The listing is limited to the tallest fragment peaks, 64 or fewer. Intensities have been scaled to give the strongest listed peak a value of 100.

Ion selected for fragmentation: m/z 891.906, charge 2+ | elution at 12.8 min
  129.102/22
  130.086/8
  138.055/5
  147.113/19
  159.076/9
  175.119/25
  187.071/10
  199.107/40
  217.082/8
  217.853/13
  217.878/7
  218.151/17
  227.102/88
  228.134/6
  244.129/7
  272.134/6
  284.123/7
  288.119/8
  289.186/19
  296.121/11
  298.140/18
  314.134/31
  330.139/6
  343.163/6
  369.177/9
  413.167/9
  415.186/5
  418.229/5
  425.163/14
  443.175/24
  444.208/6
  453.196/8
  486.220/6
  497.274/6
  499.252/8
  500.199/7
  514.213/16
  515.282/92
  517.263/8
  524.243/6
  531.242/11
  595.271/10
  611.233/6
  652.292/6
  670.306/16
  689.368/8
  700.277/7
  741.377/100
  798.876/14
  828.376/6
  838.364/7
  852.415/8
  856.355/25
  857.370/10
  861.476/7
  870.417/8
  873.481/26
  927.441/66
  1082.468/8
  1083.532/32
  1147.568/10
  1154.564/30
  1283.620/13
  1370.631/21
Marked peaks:
| m/z | ion |
|---|---|
| 147.113 | y1 |
| 218.151 | y2 |
| 289.186 | y3 |
| 418.229 | y4 |
| 515.282 | y5 |
| 741.377 | y7 |
| 870.417 | y8 |
| 927.441 | y9 |
| 1083.532 | y10 |
| 1154.564 | y11 |
| 1283.620 | y12 |
| 1370.631 | y13 |
| 798.876 | y15++ |
| 187.071 | b2 |
| 284.123 | b3 |
| 413.167 | b4 |
| 500.199 | b5 |
| 700.277 | b7 |
| 129.102 | y1-H2O |
| 130.086 | y1-NH3 |
| 497.274 | y5-H2O |
| 852.415 | y8-H2O |
| 611.233 | b6-H2O |
| 838.364 | b8-H2O |
| 159.076 | a2 |
| 199.107 | int(EP-CO) |
| 217.082 | int(ES) |
| 227.102 | int(EP) |
| 228.134 | int(AK[+27.9949]) |
| 288.119 | int(SEA) |
| 298.140 | int(PEA) |
| 314.134 | int(PES) |
| 343.163 | int(K[+27.9949]GE) |
| 369.177 | int(PEAA) |
| 443.175 | int(EPES) |
| 444.208 | int(SEAK[+27.9949]) |
| 453.196 | int(EPEP) |
| 514.213 | int(PESEA) |
| 595.271 | int(PEPEAA) |
| 670.306 | int(PESEAK[+27.9949]) |
What it could be:
- GEPESEAK[+27.9949]GEPEPEAAK [90%]
PTMs: formylation on K8; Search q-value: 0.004

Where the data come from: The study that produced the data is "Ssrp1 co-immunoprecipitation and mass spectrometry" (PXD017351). Sample organism: Mus musculus. Sample details: strain: E14 embryonic stem cells; material: cells; treatment: bait: 3HA-Ssrp1; extract: anti-HA immunoprecipitation. For digestion, trypsin was used. Precursors were fragmented using HCD; instrument: Q Exactive.